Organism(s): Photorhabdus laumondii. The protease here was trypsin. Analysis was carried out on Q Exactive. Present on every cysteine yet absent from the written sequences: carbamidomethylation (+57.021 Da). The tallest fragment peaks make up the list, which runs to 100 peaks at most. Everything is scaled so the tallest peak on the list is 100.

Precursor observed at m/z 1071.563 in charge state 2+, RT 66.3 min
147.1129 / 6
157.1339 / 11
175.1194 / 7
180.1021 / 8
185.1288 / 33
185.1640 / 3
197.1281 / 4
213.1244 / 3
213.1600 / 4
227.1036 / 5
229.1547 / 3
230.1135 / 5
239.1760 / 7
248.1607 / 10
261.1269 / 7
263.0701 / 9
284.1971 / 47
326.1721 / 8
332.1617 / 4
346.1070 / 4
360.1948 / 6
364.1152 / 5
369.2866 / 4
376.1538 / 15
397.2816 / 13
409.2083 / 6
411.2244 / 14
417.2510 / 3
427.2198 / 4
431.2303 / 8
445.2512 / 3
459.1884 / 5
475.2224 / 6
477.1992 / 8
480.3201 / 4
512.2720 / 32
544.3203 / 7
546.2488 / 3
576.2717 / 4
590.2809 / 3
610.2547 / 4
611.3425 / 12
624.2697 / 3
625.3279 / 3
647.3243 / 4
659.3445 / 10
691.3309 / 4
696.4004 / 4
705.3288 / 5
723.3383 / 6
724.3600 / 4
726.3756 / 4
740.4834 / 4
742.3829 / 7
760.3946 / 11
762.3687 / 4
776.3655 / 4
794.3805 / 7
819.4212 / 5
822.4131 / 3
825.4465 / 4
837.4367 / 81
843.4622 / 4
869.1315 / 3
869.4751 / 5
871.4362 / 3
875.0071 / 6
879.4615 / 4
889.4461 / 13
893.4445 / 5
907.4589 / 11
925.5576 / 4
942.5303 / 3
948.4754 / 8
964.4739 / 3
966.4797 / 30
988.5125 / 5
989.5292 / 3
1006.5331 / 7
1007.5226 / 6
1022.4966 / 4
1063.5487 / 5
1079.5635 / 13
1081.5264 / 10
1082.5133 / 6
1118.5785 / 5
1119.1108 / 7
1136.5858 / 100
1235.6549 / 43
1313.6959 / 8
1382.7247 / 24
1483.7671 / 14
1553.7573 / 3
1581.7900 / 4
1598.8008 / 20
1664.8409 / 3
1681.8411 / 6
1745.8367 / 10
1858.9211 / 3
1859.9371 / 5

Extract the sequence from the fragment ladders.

The precursor, m/z 1071.563 with charge state 2+, has neutral mass 2141.111 Da.

Here is the y series, read from the C-terminus and starting from water plus a proton (19.018):
y1 147.1129: +128.0951 = K
y2 248.1607: +101.0478 = T
y3 411.2244: +163.0637 = Y
y4 512.2720: +101.0476 = T
y5 611.3425: +99.0705 = V
y7 837.4367: +226.0942 = a mass that would fit E + P
y8 966.4797: +129.0430 = E
y9 1079.5635: +113.0838 = L/I
y10 1136.5858: +57.0223 = G
y11 1235.6549: +99.0691 = V
y12 1382.7247: +147.0698 = F
y13 1483.7671: +101.0424 = T
y14 1598.8008: +115.0337 = D
y15 1745.8367: +147.0359 = M(+15.99)
y16 1858.9211: +113.0844 = L/I
What remains between the final y ion and the whole peptide (MH+)? 283.20 = residues not identified by this step

Start at 1.007 (a proton) and follow the b series from the N-terminus:
b2 185.1288: +184.1215 = a mass that would fit A + L/I
b3 284.1971: +99.0683 = V
b4 397.2816: +113.0845 = L/I
b5 544.3203: +147.0387 = M(+15.99)
b6 659.3445: +115.0242 = D
b7 760.3946: +101.0501 = T
b8 907.4589: +147.0643 = F
b9 1006.5331: +99.0742 = V
b10 1063.5487: +57.0156 = G

Partial sequence: <184.1215>VLM[Oxidation]DTFVGLE<226.0942>VTYTK. Each L may be isoleucine.

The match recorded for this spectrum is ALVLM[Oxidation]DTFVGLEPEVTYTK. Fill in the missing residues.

184.1215 = AL (calculated 184.121)
226.0942 = PE (calculated 226.095)
Total: 2141.097 Da calculated, 2141.111 Da from the precursor.

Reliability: fairly confident, 90%
Peak identities: 147.11 = y1 | 157.13 = a2 | 185.13 = b2 | 185.16 = internal LV-28 | 213.16 = internal LV | 227.10 = internal EP | 248.16 = y2 | 261.13 = internal LM[Oxidation] | 263.07 = internal M[Oxidation]D | 284.20 = b3 | 326.17 = internal PEV | 346.11 = internal M[Oxidation]DT-18 | 360.19 = internal VLM[Oxidation] | 364.12 = internal M[Oxidation]DT | 369.29 = a4 | 376.15 = internal LM[Oxidation]D | 397.28 = b4 | 411.22 = y3 | 417.25 = internal FVGL | 427.22 = internal PEVT | 475.22 = internal VLM[Oxidation]D | 477.20 = internal LM[Oxidation]DT | 480.32 = b5-64 | 512.27 = y4 | 544.32 = b5 | 590.28 = internal PEVTY | 611.34 = y5 | 659.34 = b6 | 691.33 = internal PEVTYT | 696.40 = b7-64 | 742.38 = y13^2 | 760.39 = b7 | 819.42 = y7-18 | 837.44 = y7 | 843.46 = b8-64 | 879.46 = a8 | 889.45 = b8-18 | 907.46 = b8 | 942.53 = b9-64 | 948.48 = y8-18 | 966.48 = y8 | 988.51 = b9-18 | 989.53 = b9-18 M+1 | 1006.53 = b9 | 1007.52 = b9 M+1 | 1063.55 = b10 | 1079.56 = y9 | 1118.58 = y10-18 | 1136.59 = y10 | 1235.65 = y11 | 1382.72 = y12 | 1483.77 = y13 | 1598.80 = y14 | 1681.84 = y15-64 | 1745.84 = y15 | 1858.92 = y16 | 1859.94 = y16 M+1